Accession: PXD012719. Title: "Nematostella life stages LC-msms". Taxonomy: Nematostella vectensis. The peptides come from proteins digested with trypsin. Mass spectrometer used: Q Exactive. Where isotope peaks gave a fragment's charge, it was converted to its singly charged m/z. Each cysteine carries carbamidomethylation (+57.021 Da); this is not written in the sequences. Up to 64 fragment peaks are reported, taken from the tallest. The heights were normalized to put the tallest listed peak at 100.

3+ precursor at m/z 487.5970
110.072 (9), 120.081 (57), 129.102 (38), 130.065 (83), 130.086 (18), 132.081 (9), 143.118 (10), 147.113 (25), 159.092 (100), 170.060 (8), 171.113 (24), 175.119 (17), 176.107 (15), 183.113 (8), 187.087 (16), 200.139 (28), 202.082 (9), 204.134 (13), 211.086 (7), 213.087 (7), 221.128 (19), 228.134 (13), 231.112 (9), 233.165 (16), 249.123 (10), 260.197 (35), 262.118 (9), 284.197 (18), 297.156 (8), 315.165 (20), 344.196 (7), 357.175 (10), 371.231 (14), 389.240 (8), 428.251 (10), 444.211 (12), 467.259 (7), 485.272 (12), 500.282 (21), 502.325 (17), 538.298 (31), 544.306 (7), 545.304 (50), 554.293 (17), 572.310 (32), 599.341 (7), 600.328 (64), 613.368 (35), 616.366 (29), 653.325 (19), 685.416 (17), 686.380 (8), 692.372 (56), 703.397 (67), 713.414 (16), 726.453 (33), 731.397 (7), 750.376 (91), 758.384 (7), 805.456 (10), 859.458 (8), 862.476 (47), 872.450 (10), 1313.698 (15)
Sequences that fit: {"KADIGSWSNLELK": "99%"}
Formula: C65H105N17O21
Calculated monoisotopic mass: 1459.7671 Da
Precursor error: +1.4 ppm
Backbone bonds with an ion: 11 of 12
Source protein: Cysteine and histidine-rich domain-containing protein 1 (NEMVEDRAFT_v1g102256, A7S2K5)
Protein positions: 306-318
Precursor neutral mass: 1459.769 Da
Stretches of unproven order: K1-A2
Interpreted peaks:
110.072 9 ?
120.081 57 ?
129.102 38 y1-H2O
130.065 83 ?
130.086 18 y1-NH3
132.081 9 ?
143.118 10 ?
147.113 25 y1
159.092 100 immonium W
170.060 8 ?
171.113 24 ?
175.119 17 ?
176.107 15 ?
183.113 8 b2-NH3
187.087 16 ?
200.139 28 b2
202.082 9 ?
204.134 13 ?
211.086 7 ?
213.087 7 ?
221.128 19 ?
228.134 13 ?
231.112 9 ?
233.165 16 ?
249.123 10 ?
260.197 35 y2
262.118 9 ?
284.197 18 ?
297.156 8 b3-H2O
315.165 20 b3
344.196 7 ?
357.175 10 NLE internal
371.231 14 y3-H2O
389.240 8 y3
428.251 10 b4
444.211 12 SNLE internal
467.259 7 b5-H2O
485.272 12 b5
500.282 21 ?
502.325 17 y4
538.298 31 ?
544.306 7 a6
545.304 50 ?
554.293 17 b6-H2O
572.310 32 b6
599.341 7 y5-NH3
600.328 64 ?
613.368 35 ?
616.366 29 y5
653.325 19 ?
685.416 17 ?
686.380 8 ?
692.372 56 ?
703.397 67 y6
713.414 16 ?
726.453 33 ?
731.397 7 ?
750.376 91 ?
758.384 7 b7
805.456 10 ?
859.458 8 ?
862.476 47 ?
872.450 10 y7-NH3
1313.698 15 ?